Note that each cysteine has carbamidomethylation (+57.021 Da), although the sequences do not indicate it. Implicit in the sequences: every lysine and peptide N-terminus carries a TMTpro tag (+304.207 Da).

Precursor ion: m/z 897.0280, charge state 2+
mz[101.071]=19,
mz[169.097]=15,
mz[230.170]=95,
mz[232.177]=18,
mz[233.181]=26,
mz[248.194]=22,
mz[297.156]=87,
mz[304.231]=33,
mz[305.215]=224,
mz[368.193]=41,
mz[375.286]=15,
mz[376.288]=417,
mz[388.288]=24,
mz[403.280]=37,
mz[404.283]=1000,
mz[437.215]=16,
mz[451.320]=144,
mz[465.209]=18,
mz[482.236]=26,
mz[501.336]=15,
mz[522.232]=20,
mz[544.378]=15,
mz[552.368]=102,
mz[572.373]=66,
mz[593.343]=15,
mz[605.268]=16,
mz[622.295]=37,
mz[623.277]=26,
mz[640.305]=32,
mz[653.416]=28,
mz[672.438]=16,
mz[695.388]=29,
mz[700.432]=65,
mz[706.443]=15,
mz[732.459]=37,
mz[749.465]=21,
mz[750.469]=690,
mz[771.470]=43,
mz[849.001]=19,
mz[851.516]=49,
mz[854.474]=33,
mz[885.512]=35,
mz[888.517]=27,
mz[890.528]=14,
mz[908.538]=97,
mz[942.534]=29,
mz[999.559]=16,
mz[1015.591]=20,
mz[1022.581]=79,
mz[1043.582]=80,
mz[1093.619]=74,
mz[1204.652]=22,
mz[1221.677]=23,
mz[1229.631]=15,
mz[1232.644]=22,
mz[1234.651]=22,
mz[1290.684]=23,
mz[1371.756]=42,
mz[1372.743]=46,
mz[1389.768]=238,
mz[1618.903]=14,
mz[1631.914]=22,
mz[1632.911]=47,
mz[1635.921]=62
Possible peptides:
* VPAQANGTPTTK, high, 99%
Molecular formula: C66[13C]14H135N17[15N]4O24
Calculated mass: 1792.0340 Da
Mass error: +4.2 ppm
Bonds covered: 11 of 11
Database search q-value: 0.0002
Protein match: Myb-binding protein 1A (MYBBP1A, Q9BQG0)
Position in protein: 1220-1231
Taxon: Homo sapiens
Order taken from the database: none
Labelled peaks:
mz[101.071]=19 <imm. Q>,
mz[169.097]=15 <internal PA>,
mz[230.170]=95 <unassigned>,
mz[232.177]=18 <unassigned>,
mz[233.181]=26 <unassigned>,
mz[248.194]=22 <unassigned>,
mz[297.156]=87 <internal PAQ>,
mz[304.231]=33 <unassigned>,
mz[305.215]=224 <whole tag>,
mz[368.193]=41 <internal PAQA>,
mz[375.286]=15 <unassigned>,
mz[376.288]=417 <a1>,
mz[388.288]=24 <unassigned>,
mz[403.280]=37 <unassigned>,
mz[404.283]=1000 <b1>,
mz[437.215]=16 <unassigned>,
mz[451.320]=144 <y1>,
mz[465.209]=18 <unassigned>,
mz[482.236]=26 <internal PAQAN>,
mz[501.336]=15 <b2>,
mz[522.232]=20 <unassigned>,
mz[544.378]=15 <a3>,
mz[552.368]=102 <y2>,
mz[572.373]=66 <b3>,
mz[593.343]=15 <unassigned>,
mz[605.268]=16 <unassigned>,
mz[622.295]=37 <unassigned>,
mz[623.277]=26 <unassigned>,
mz[640.305]=32 <unassigned>,
mz[653.416]=28 <y3>,
mz[672.438]=16 <a4>,
mz[695.388]=29 <y11^2>,
mz[700.432]=65 <b4>,
mz[706.443]=15 <unassigned>,
mz[732.459]=37 <y4-18>,
mz[749.465]=21 <unassigned>,
mz[750.469]=690 <y4>,
mz[771.470]=43 <b5>,
mz[849.001]=19 <unassigned>,
mz[851.516]=49 <y5>,
mz[854.474]=33 <unassigned>,
mz[885.512]=35 <b6>,
mz[888.517]=27 <parent-17^2>,
mz[890.528]=14 <y6-18>,
mz[908.538]=97 <y6>,
mz[942.534]=29 <b7>,
mz[999.559]=16 <unassigned>,
mz[1015.591]=20 <a8>,
mz[1022.581]=79 <y7>,
mz[1043.582]=80 <b8>,
mz[1093.619]=74 <y8>,
mz[1204.652]=22 <y9-17>,
mz[1221.677]=23 <y9>,
mz[1229.631]=15 <unassigned>,
mz[1232.644]=22 <unassigned>,
mz[1234.651]=22 <unassigned>,
mz[1290.684]=23 <unassigned>,
mz[1371.756]=42 <y11-18>,
mz[1372.743]=46 <y11-17>,
mz[1389.768]=238 <y11>,
mz[1618.903]=14 <unassigned>,
mz[1631.914]=22 <unassigned>,
mz[1632.911]=47 <unassigned>,
mz[1635.921]=62 <unassigned>

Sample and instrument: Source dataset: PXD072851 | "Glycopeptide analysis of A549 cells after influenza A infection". Sample details: organism: Homo sapiens; influenza A virus; strain: A549; material: cells; fraction: F13. Digested with trypsin. The technique used to fragment the peptides was HCD.